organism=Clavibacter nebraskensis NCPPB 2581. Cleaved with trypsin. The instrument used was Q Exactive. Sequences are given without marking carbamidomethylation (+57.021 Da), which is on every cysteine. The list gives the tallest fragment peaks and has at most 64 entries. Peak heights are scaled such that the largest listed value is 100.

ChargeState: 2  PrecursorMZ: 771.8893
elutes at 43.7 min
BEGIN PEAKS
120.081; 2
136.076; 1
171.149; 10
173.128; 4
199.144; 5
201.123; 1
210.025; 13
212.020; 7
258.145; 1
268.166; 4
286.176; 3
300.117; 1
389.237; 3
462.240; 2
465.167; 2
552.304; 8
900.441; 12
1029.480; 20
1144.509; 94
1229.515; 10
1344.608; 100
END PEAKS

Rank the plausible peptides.
VVSIDEYNAYIEK
Est. probability: 0.99

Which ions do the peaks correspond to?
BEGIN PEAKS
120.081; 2 [unassigned]
136.076; 1 [Y immonium]
171.149; 10 [a2]
173.128; 4 [int. SI-CO]
199.144; 5 [b2]
201.123; 1 [int. SI]
210.025; 13 [unassigned]
212.020; 7 [unassigned]
258.145; 1 [y2-H2O]
268.166; 4 [b3-H2O]
286.176; 3 [b3]
300.117; 1 [unassigned]
389.237; 3 [y3]
462.240; 2 [unassigned]
465.167; 2 [unassigned]
552.304; 8 [y4]
900.441; 12 [y7]
1029.480; 20 [y8]
1144.509; 94 [y9]
1229.515; 10 [unassigned]
1344.608; 100 [y11]
END PEAKS

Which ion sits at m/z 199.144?
m/z: 199.144 | Ion: b2 | Description: the first 2 residues (VV), charge 1+

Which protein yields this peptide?
Cytochrome aa3 subunit 2 (ctaC, A0AAI8ZIW9), residues 257 to 269.

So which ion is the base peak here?
The ion observed at m/z 1344.608 is y11. It represents the last 11 residues (SIDEYNAYIEK), charge 1+.

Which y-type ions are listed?
y3, y4, y7, y8, y9 and y11.